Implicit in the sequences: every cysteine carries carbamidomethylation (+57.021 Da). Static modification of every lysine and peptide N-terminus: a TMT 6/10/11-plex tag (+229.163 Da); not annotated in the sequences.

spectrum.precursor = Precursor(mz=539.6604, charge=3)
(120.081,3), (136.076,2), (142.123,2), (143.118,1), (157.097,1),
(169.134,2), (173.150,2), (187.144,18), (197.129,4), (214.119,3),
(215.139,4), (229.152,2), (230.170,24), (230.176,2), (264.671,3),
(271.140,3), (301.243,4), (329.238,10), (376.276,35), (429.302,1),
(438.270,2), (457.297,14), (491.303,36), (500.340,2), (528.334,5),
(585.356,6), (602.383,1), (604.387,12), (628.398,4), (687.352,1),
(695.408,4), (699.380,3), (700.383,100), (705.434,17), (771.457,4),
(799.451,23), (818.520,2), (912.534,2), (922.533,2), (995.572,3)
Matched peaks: y1 +K = 376.28 | y2 +D = 491.30 | y3 +I = 604.39 | y4 +T = 705.43 | y5 +I = 818.52 | b1 +V = 329.24 | b2 +Q = 457.30 | b3 +A = 528.33 | b4 +G = 585.36 | b5 +D = 700.38 | b6 +V = 799.45 | b7 +I = 912.53 | b8-H2O = 995.57 | a1 = 301.24 | a2 = 429.30 | a3 = 500.34 | a6 = 771.46 | int IT-CO = 187.14 | int IT-H2O = 197.13 | int IT = 215.14 | intact tag = 230.17
Candidate peptides:
#1 VQAGDVITIDK | 0.99
Mods: only the fixed ones | Monoisotopic mass: 1615.9551 Da | Precursor mass error: +2.7 ppm | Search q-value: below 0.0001 | Protein: RuvB-like 2 (RUVBL2, Q9Y230) | Location: 187-197 | Species: Homo sapiens | Precursor neutral mass: 1615.959 Da

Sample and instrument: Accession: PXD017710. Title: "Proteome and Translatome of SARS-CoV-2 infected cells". This sample is of Homo sapiens origin. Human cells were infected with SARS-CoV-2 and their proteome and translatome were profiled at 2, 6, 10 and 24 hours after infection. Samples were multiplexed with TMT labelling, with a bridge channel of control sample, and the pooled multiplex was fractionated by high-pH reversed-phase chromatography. Sample conditions: run type: fraction series; material: cells; fraction: 4. The sample was digested using trypsin. The fragmentation method was HCD, and the measurements were made on Q Exactive HF.